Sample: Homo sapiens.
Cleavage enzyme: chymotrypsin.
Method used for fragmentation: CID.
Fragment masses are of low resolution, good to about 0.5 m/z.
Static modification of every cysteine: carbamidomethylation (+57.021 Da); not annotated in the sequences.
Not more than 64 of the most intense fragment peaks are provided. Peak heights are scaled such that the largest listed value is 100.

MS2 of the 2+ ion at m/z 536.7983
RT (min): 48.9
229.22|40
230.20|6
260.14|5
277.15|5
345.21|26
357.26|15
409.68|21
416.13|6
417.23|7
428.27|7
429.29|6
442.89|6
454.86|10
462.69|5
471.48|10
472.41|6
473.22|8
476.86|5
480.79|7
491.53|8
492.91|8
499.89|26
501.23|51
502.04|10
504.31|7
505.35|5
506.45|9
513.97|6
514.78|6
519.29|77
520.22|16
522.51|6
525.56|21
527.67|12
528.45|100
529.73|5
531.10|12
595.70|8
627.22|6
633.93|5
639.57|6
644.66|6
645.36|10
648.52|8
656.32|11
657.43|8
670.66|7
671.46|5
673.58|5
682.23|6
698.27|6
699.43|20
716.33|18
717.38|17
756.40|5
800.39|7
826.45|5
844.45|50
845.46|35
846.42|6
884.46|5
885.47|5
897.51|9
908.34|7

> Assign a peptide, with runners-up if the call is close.
TSEVDLAKPL
Confidence: high, 99%
Other possibilities: -

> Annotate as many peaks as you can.
y2 229.22
y3 357.26
b4 417.23
y4 428.27
b9++ 471.48
p-H2O++ 527.67
b6-H2O 627.22
b6 645.36
y6 656.32
b7-H2O 698.27
b7 716.33
b8-H2O 826.45
b8 844.45
b8 M+1 845.46
y8 884.46

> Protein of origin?
Programmed cell death 6-interacting protein (PDCD6IP, Q8WUM4), residues 12 to 21.

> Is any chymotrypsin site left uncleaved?
Total missed: 1 (after L6).